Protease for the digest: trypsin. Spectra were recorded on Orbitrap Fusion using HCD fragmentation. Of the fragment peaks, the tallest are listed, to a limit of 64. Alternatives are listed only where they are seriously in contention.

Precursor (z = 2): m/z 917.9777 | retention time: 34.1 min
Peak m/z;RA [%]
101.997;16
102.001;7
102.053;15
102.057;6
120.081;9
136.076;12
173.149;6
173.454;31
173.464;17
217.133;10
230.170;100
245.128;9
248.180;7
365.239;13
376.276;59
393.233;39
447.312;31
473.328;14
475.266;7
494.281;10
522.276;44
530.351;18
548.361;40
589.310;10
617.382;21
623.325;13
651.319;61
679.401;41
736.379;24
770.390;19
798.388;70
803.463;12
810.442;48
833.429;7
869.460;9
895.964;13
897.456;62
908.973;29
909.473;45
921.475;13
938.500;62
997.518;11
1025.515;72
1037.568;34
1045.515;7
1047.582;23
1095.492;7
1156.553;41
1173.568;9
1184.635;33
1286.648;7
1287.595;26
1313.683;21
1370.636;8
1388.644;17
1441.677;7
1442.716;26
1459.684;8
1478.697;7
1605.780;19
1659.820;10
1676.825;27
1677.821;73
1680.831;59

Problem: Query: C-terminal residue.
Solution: K, lysine.

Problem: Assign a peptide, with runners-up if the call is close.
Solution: (+229.16)-YEEFVQMMTAK(+229.16) (confidence 0.99)

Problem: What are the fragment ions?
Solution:
* 230.170 = cleaved tag
* 1025.515 = b(6)
* 798.388 = b(4)
* 897.456 = b(5)
* 938.500 = y(6)
* 651.319 = b(3)
* 376.276 = y(1)
* 810.442 = y(5)
* 909.473 = precursor-H2O++ iso1
* 522.276 = b(2)
* 1156.553 = b(7)
* 679.401 = y(4)
* 548.361 = y(3)
* 393.233 = b(1)
* 1037.568 = y(7)
* 1184.635 = y(8)
* 447.312 = y(2)
* 908.973 = precursor-H2O++
* 1442.716 = y(10)
* 1287.595 = b(8)
* 1313.683 = y(9)
* 770.390 = a(4)
* 530.351 = y(3)-H2O
* 1388.644 = b(9)
* 921.475 = y(6)-NH3
* 365.239 = a(1)
* 623.325 = a(3)
* 136.076 = Y immonium
* 997.518 = a(6)
* 494.281 = a(2)
* 120.081 = F immonium
* 869.460 = a(5)
* 1459.684 = b(10)
* 1370.636 = b(9)-H2O
* 1441.677 = b(10)-H2O

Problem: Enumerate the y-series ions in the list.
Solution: y1, y2, y3, y4, y5, y6, y7, y8, y9 and y10.

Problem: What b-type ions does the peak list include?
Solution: b1, b2, b3, b4, b5, b6, b7, b8, b9 and b10.

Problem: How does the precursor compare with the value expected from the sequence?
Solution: The error is -0.1 ppm relative to the theoretical m/z of 917.9778.

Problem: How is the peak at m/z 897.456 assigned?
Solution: The ion b(5) accounts for m/z 897.456: the first 5 residues (YEEFV), charge 1+.